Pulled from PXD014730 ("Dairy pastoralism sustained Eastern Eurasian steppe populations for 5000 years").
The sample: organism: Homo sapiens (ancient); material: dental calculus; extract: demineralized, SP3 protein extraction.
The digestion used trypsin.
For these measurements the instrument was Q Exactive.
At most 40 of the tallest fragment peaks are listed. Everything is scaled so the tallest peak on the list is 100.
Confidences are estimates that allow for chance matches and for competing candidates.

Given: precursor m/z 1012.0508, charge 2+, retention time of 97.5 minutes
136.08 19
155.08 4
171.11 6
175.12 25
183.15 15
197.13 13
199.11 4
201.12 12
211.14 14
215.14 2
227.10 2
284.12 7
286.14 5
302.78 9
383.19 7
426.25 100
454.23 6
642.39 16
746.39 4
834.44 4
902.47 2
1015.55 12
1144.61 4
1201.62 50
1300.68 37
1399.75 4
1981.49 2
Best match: AVLGPGEVVGELTLFDPGPR 0.90
Elemental formula: C92H147N23O28; Calculated mass: 2022.0786 Da; Precursor mass error: +4.2 ppm; Share of listed intensity explained: 72%; Bond coverage: 9 of 19; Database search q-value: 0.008; Measured neutral mass: 2022.087 Da; Order taken from the database: A1-V2, L3-E7, T13-D16, P17-P19
Fragment annotation: 155.08 is internal-GP | 171.11 is b2+ | 175.12 is y1+ | 197.13 is internal-LT-H2O | 215.14 is internal-LT | 284.12 is internal-PGE | 286.14 is internal-GEV | 383.19 is internal-PGEV | 426.25 is y4+ | 902.47 is y8+ | 1015.55 is y9+ | 1144.61 is y10+ | 1201.62 is y11+ | 1300.68 is y12+ | 1399.75 is y13+